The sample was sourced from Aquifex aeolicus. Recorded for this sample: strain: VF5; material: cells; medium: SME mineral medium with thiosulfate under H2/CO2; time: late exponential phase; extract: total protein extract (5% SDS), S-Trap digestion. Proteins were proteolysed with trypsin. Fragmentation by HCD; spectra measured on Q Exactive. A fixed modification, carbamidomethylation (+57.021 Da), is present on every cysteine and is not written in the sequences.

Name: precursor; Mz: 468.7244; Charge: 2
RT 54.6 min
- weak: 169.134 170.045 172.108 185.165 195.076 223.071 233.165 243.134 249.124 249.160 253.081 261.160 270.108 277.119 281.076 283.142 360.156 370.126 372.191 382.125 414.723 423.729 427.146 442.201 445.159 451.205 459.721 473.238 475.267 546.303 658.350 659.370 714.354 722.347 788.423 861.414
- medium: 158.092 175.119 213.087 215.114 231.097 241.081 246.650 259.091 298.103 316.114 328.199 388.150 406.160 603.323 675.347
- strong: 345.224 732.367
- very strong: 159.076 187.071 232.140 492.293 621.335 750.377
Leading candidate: GEEEFLGR (confidence 99%)
Modifications: none | Molecular formula: C40H61N11O15 | Calculated monoisotopic mass: 935.4349 Da | Share of listed intensity explained: 91% | Bonds covered: 6 of 7 | Observed mass: 935.434 Da
Matched peaks: y1 at 175.119; y2 at 232.140; y3 at 345.224; y4 at 492.293; y4++ at 246.650; y5 at 621.335; y6 at 750.377; b2 at 187.071; b3 at 316.114; b4 at 445.159; y1-NH3 at 158.092; y2-NH3 at 215.114; y3-NH3 at 328.199; y4-NH3 at 475.267; y5-H2O at 603.323; y6-H2O at 732.367; y7-H2O at 861.414; b3-H2O at 298.103; b4-H2O at 427.146; a2 at 159.076; precursor-H2O++ at 459.721; EE-CO internal at 231.097; FL-CO internal at 233.165; EE-H2O internal at 241.081; EF-CO internal at 249.124; EE internal at 259.091; FL internal at 261.160; EF internal at 277.119; EEF-H2O internal at 388.150; EEF internal at 406.160